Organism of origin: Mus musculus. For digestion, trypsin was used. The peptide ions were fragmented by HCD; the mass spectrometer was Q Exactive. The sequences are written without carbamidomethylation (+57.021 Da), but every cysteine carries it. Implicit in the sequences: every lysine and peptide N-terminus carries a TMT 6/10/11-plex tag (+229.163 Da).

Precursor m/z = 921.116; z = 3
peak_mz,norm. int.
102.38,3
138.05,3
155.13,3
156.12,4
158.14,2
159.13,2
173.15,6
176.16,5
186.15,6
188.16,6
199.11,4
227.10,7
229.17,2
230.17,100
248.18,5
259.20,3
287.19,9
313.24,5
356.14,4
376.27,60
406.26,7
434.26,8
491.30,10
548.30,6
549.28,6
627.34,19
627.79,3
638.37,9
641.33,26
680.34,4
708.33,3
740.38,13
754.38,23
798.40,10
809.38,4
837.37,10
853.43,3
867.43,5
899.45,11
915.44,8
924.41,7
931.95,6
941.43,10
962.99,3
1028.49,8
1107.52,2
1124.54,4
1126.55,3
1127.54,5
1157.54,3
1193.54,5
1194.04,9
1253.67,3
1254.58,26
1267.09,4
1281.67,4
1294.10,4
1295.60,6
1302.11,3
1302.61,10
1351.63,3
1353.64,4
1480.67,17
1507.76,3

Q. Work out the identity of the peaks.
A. 376.27 is y1; 491.30 is y2; 638.37 is y3; 798.40 is y4; 899.45 is y5; 1028.49 is y6; 1157.54 is y7; 1254.58 is y8; 627.79 is y8²⁺; 1480.67 is y10; 962.99 is y12²⁺; 1107.52 is y14²⁺; 287.19 is b1; 434.26 is b2; 548.30 is b3; 708.33 is b4; 837.37 is b5; 924.41 is b6; 1281.67 is b7; 641.33 is b7²⁺; 1507.76 is b9; 754.38 is b9²⁺; 867.43 is b11²⁺; 931.95 is b12²⁺; 1193.54 is b16²⁺; 259.20 is a1; 406.26 is a2; 680.34 is a4; 809.38 is a5; 1253.67 is a7; 915.44 is precursor-NH3³⁺; 199.11 is int PE-CO; 227.10 is int PE; 356.14 is int EPE; 230.17 is intact tag; 1194.04 is b16²⁺+i

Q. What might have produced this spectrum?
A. GFNCESKPEPEETCFDK - very high

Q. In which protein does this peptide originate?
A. Fibronectin (Fn1, P11276), residues 85 to 101.

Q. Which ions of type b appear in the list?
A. b1, b2, b3, b4, b5, b6, b7, b9, b11, b12 and b16.

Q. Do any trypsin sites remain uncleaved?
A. No, none.